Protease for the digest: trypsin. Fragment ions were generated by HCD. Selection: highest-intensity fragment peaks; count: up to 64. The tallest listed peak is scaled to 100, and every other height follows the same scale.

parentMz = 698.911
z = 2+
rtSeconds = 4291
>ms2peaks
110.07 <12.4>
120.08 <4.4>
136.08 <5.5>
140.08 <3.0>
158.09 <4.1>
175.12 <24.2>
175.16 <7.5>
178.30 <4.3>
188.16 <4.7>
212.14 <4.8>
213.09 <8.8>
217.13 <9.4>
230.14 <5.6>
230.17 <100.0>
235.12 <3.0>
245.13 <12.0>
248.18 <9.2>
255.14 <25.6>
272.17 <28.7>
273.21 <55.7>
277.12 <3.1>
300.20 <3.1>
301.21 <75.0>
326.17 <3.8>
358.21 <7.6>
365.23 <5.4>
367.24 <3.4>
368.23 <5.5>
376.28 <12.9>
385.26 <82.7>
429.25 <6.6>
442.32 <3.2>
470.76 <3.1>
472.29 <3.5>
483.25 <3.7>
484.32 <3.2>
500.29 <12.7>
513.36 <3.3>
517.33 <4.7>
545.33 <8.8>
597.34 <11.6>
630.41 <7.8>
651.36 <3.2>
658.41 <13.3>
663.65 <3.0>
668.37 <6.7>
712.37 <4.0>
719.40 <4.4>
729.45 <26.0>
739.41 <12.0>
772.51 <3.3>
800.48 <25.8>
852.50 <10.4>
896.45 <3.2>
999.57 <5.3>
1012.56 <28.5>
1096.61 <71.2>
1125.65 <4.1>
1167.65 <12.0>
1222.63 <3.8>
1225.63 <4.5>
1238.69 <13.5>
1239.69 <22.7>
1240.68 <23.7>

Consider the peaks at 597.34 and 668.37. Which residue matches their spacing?
A residue mass of 71.04, that of alanine (A), matches the observed gap of 71.03.

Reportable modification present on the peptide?
Yes. The peptide carries the following: a TMT 6/10/11-plex tag on the N-terminus.

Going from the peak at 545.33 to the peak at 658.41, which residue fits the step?
The separation is 113.08, consistent with leucine or isoleucine (L/I) at residue mass 113.08.

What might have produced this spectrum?
1. [TMT6plex]-APFLAAPDIPR, secure

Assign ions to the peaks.
y1	175.12
y2	272.17
y3	385.26
y4	500.29
y5	597.34
y6	668.37
y7	739.41
y8	852.50
y10	1096.61
b1	301.21
b3	545.33
b4	658.41
b5	729.45
b6	800.48
b8	1012.56
b9	1125.65
y1-NH3	158.09
y2-NH3	255.14
y3-NH3	368.23
y4-NH3	483.25
a1	273.21
a3	517.33
a4	630.41
internal PD	213.09
internal PF-CO	217.13
internal PF	245.13
internal PDI	326.17
internal PFL	358.21
internal PFLA	429.25
immonium F	120.08
whole tag	230.17

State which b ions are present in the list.
b1, b3, b4, b5, b6, b8 and b9.

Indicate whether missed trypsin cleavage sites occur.
No missed cleavages.

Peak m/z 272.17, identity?
m/z 272.17 corresponds to y2, i.e. the last 2 residues (PR), charge 1+.